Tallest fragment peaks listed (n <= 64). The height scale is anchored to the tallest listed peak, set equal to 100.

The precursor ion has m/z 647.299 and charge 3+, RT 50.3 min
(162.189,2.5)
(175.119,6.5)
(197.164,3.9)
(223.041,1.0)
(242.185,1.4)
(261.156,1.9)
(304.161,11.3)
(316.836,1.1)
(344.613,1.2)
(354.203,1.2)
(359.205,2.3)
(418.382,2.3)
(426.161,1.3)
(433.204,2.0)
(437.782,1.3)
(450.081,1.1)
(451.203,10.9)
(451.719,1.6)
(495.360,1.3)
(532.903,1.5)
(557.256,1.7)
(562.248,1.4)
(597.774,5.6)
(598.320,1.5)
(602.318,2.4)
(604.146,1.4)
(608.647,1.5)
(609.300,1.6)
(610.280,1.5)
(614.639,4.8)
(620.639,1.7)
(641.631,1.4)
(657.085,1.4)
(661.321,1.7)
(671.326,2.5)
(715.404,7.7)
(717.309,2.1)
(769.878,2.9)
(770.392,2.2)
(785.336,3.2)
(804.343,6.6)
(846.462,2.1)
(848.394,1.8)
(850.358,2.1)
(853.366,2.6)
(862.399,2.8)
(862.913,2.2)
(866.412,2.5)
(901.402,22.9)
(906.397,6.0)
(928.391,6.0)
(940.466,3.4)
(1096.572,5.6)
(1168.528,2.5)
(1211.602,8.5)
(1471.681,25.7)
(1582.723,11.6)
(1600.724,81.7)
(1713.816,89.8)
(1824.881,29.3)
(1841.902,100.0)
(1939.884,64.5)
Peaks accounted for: 175.12 y1 +R, 304.16 y2 +E, 433.20 y3 +E, 562.25 y4 +E, 661.32 y5 +V, 597.77 y9++, 785.34 y12++ +MED, 906.40 y14++ +LE, 242.19 b2 +KL, 451.72 b7++, 940.47 y8-H3PO4, 1096.57 y9-H3PO4, 1211.60 y10-H3PO4, 1471.68 y12-H3PO4, 1600.72 y13-H3PO4, 1713.82 y14-H3PO4, 354.20 b3-NH3, 769.88 b13-H3PO4++, 614.64 p-H3PO4+++, 641.63 p-NH3+++, 1939.88 p
Best match: KLEMEDRPLS[+79.9663]VEEER (confidence 99%)
Elemental formula: C77H131N22O32PS
Calculated mass: 1938.8758 Da
Bond coverage: 10 of 14
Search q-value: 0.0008
Observed mass: 1938.875 Da
Residues whose order the peaks leave open: M4-D6, P8-S10

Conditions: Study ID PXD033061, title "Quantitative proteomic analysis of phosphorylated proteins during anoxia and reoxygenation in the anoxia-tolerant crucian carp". Derived from Carassius carassius. The sample: material: brain; extract: phosphopeptides (TiO2 enrichment). Enzyme used for proteolysis: trypsin. Instrument of acquisition: Q Exactive.